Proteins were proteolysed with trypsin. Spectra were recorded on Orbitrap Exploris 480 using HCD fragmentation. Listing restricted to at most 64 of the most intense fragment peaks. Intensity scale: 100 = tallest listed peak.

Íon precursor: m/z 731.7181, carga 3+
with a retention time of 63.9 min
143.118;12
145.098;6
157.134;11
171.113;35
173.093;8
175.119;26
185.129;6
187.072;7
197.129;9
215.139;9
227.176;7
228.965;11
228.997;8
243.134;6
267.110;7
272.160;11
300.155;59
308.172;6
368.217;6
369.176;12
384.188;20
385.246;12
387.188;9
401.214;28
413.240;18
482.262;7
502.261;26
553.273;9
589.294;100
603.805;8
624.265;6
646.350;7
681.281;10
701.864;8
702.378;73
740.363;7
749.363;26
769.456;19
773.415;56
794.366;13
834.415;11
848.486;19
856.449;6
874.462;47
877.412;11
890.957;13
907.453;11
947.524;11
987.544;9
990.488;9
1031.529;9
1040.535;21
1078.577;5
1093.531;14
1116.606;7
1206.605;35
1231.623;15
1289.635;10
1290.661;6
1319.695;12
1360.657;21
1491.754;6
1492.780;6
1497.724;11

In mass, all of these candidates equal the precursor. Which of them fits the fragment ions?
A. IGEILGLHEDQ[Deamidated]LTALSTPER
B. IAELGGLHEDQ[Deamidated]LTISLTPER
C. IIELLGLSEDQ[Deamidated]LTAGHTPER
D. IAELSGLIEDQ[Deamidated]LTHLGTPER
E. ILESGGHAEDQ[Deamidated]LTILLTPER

IGEILGLHEDQ[Deamidated]LTALSTPER, listed as A. b and y ions with a match: 22 for A, 9 for B, 6 for C, 5 for D and 6 for E.

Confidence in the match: 98%
Annotated peaks:
| m/z | ion |
|---|---|
| 175.119 | y_1 |
| 401.214 | y_3 |
| 502.261 | y_4 |
| 589.294 | y_5 |
| 702.378 | y_6 |
| 773.415 | y_7 |
| 874.462 | y_8 |
| 987.544 | y_9 |
| 1231.623 | y_11 |
| 1360.657 | y_12 |
| 1497.724 | y_13 |
| 749.363 | y_13 2+ |
| 834.415 | y_15 2+ |
| 890.957 | y_16 2+ |
| 1040.535 | y_19 2+ |
| 171.113 | b_2 |
| 300.155 | b_3 |
| 413.240 | b_4 |
| 1206.605 | b_11 |
| 603.805 | b_11 2+ |
| 1319.695 | b_12 |
| 1491.754 | b_14 |
| 384.188 | y_3-NH3 |
| 856.449 | y_8-H2O |
| 740.363 | y_13-H2O 2+ |
| 1031.529 | y_19-H2O 2+ |
| 701.864 | b_13-H2O 2+ |
| 143.118 | a_2 |
| 272.160 | a_3 |
| 385.246 | a_4 |
| 145.098 | internal-TA-CO |
| 157.134 | internal-AL-CO |
| 173.093 | internal-TA |
| 185.129 | internal-AL |
| 187.072 | internal-GE |
| 197.129 | internal-LT-H2O |
| 215.139 | internal-LT |
| 227.176 | internal-IL |
| 243.134 | internal-EI |
| 267.110 | internal-HE |
| 308.172 | internal-GLH |